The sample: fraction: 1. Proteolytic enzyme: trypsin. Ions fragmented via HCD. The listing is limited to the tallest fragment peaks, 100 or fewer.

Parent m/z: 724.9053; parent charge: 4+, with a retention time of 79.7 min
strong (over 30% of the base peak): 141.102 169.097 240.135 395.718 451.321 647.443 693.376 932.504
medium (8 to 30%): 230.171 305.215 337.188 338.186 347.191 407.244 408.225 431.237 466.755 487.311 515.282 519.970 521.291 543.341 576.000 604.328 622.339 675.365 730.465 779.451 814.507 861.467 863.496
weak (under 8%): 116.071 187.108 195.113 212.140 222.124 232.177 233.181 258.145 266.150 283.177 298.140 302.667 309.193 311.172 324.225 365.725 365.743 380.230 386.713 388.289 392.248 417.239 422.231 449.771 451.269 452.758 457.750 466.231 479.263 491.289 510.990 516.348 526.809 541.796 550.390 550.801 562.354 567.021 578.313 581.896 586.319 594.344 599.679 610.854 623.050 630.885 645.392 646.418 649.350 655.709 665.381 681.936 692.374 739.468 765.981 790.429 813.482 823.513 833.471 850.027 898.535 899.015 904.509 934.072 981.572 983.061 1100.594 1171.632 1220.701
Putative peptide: [TMTpro]-SETAPAAPAAPAPAEK[TMTpro]T[Phospho]PVK[TMTpro] (confident, 99%)
Elemental formula: C108[13C]21H214N25[15N]6O40P
Explained intensity: 68%
Cleavages seen: 14 of 19
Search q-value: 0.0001
Peak assignments: [(141.102, "int. AP-CO"), (169.097, "int. AP"), (240.135, "int. APA"), (266.150, "int. PAP"), (298.140, "int. PAE"), (305.215, "intact tag"), (311.172, "int. APAA"), (324.225, "y3++"), (337.188, "int. PAAP"), (365.743, "y4-H3PO4++"), (392.248, "b1"), (408.225, "int. PAAPA"), (451.321, "y1"), (466.231, "int. PAPAE"), (479.263, "int. PAAPAA"), (519.970, "y8+++"), (521.291, "b2"), (550.390, "y2"), (562.354, "int. EK[TMTpro]"), (576.000, "y10+++"), (581.896, "y5-H3PO4++"), (594.344, "a3"), (599.679, "y11+++"), (604.328, "b3-H2O"), (622.339, "b3"), (630.885, "y5++"), (646.418, "y6-H3PO4++"), (647.443, "y3"), (655.709, "y13+++"), (665.381, "a4"), (675.365, "b4-H2O"), (681.936, "y7-H3PO4++"), (693.376, "b4"), (765.981, "y9-H3PO4++"), (779.451, "y8++"), (790.429, "b5"), (814.507, "y10-H3PO4++"), (833.471, "a6"), (850.027, "y11-H3PO4++"), (861.467, "b6"), (863.496, "y10++"), (898.535, "int. PAPAEK[TMTpro]"), (899.015, "y11++"), (904.509, "a7"), (932.504, "b7"), (934.072, "y13-H3PO4++"), (983.061, "y13++"), (1100.594, "b9"), (1171.632, "b10")]